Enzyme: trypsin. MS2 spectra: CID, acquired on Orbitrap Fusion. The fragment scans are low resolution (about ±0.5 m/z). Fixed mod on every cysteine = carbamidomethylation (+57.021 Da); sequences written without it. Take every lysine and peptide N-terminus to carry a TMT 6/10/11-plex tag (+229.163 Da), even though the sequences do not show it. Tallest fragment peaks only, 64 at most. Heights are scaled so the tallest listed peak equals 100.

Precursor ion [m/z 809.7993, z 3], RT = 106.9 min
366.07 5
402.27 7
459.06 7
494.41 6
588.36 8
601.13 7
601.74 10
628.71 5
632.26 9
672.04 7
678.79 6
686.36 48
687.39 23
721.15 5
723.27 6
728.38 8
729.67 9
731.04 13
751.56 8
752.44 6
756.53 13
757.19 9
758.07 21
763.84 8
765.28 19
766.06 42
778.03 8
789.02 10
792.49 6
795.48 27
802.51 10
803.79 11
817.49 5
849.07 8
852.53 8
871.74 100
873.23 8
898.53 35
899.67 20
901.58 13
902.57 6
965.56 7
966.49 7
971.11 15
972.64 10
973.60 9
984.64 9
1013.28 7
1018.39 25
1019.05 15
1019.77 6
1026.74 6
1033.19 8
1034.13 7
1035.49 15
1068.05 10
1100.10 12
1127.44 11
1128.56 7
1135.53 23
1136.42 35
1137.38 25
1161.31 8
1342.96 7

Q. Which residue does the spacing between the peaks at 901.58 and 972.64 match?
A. That is a gap of 71.06, so it matches alanine (A) (residue mass 71.04).

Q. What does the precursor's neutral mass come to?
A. 2426.376 Da. Working: subtract the proton mass 1.00728 from the m/z, then multiply by 3.

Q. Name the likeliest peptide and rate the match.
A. CNQVAVALSKPDLLTPSR
Certainty: confident

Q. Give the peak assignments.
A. 628.71: y9++; 632.26: b3; 672.04: y10++; 686.36: y6; 687.39: y6 iso1; 728.38: y11++; 756.53: b10-H2O++; 763.84: y12++; 765.28: b10++; 802.51: b5; 849.07: y14++; 871.74: b12++; 898.53: y8; 899.67: y8 iso1; 901.58: b6; 902.57: b6 iso1; 972.64: b7; 984.64: b14++; 1019.77: y17++; 1035.49: b15++; 1127.44: b17++; 1342.96: y10

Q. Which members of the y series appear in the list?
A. y6, y8, y9, y10, y11, y12, y14 and y17.